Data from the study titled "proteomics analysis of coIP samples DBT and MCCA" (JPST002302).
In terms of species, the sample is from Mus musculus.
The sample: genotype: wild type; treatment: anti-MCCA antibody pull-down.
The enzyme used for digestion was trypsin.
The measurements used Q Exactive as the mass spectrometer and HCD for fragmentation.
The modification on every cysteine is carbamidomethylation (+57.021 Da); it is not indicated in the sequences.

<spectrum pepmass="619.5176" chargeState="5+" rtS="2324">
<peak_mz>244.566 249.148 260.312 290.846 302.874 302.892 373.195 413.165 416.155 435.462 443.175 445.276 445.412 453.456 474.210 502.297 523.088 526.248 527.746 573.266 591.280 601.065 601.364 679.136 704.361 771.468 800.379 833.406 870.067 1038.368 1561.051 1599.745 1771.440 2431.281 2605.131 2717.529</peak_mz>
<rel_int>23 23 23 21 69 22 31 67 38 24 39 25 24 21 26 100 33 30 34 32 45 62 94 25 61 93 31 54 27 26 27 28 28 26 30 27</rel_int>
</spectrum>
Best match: KM[Oxidation]DVTIEPSEEPLFPADELYGIVGANLK as its M+2 isotope
Certainty: 90%
Modifications: oxidation on M2 | Theoretical neutral mass: 3090.5471 Da | Intensity explained: 46% | Backbone bonds with an ion: 7 of 27 | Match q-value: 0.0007 | Protein: Methylcrotonoyl-CoA carboxylase beta chain, mitochondrial (Mccc2, Q3ULD5) | Residues: 299-326 | Protein's organism: Mus musculus | Neutral mass: 3092.552 Da (M+2 peak) | Residues the ladder does not order: K1-T5, P8-Y20, G21-I22, A25-K28
Peak annotations:
m/z 445.276: y4
m/z 502.297: y5
m/z 601.364: y6
m/z 771.468: y8
m/z 591.280: b5
m/z 704.361: b6
m/z 833.406: b7
m/z 573.266: b5-H2O
m/z 413.165: internal PADE
m/z 443.175: internal EPSE
m/z 526.248: internal PADEL